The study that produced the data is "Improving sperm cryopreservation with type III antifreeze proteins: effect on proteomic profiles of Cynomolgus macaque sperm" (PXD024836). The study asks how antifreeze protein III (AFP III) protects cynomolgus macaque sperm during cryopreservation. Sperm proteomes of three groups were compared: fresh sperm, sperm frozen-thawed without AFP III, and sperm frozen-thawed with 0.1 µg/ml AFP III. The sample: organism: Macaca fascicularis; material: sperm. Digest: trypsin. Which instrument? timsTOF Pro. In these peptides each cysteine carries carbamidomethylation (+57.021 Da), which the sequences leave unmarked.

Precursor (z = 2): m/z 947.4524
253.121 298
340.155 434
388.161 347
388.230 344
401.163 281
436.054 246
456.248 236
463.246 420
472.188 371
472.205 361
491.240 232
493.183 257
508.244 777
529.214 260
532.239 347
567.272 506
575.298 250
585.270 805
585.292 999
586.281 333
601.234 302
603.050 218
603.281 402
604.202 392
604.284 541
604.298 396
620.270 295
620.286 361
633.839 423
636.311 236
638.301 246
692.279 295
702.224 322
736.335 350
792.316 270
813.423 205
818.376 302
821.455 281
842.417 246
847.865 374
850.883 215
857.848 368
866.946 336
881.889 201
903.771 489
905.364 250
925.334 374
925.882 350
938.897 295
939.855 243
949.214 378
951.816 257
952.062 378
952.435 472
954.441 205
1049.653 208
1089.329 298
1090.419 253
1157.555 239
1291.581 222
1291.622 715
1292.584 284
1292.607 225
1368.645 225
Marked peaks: 340.155 -> y3 | 508.244 -> y5 | 532.239 -> y10-18^2+ | 575.298 -> a6 | 603.281 -> b6 | 813.423 -> b8 | 952.435 -> y9 | 1157.555 -> b11 | 1291.622 -> y12 | 1368.645 -> b13-18
Suggested sequence: GTTETLPLESQTQPASPH [0.90]
Modifications: none | Formula: C80H128N22O31 | Calculated mass: 1892.9116 Da | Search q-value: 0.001 | Peptide ends: one end was not made by the enzyme | Order not fixed by the main ion series: G1-L6, P7-L8, S10-Q11, T12-Q13, P14-A15, S16-H18